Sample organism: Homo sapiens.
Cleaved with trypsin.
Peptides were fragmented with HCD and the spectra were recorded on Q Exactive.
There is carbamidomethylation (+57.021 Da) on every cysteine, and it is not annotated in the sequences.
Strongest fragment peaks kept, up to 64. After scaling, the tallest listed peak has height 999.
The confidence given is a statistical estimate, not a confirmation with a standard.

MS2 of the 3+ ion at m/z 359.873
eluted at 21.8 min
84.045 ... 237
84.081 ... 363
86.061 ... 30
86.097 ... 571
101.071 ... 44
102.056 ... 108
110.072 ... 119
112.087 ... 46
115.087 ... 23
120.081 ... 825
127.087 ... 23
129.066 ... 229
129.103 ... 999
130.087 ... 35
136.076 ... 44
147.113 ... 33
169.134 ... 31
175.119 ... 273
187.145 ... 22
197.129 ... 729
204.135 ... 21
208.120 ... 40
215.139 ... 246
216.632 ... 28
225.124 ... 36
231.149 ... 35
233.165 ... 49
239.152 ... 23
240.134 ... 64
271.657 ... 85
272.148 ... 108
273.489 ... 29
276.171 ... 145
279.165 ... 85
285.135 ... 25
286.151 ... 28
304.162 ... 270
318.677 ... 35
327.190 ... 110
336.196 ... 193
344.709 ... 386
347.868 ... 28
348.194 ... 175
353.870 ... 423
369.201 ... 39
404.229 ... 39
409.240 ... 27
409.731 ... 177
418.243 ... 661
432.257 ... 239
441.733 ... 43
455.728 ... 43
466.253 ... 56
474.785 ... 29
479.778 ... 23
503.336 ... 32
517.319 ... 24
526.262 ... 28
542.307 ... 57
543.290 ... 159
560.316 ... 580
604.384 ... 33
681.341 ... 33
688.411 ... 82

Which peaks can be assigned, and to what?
{"84.045": "imm E-H2O", "84.081": "imm K-NH3", "86.097": "imm L/I", "101.071": "imm Q", "102.056": "a1", "112.087": "imm R-NH3", "120.081": "imm F", "175.119": "y1", "208.120": "y3-NH3^2+", "215.139": "a2", "216.632": "y3^2+", "225.124": "b2-H2O", "271.657": "y4-H2O^2+", "272.148": "y4-NH3^2+", "276.171": "internal-FK", "279.165": "y6^3+", "286.151": "y2-H2O", "304.162": "y2", "336.196": "y5-NH3^2+", "344.709": "y5^2+", "353.870": "precursor-H2O^3+", "404.229": "internal-FKQ", "409.240": "y6-H2O^2+", "409.731": "y6-NH3^2+", "418.243": "y6^2+", "432.257": "y3", "474.785": "y7^2+", "542.307": "y4-H2O", "543.290": "y4-NH3", "560.316": "y4", "688.411": "y5"}

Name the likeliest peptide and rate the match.
EIFKQKER
Reliability: very strong, 99%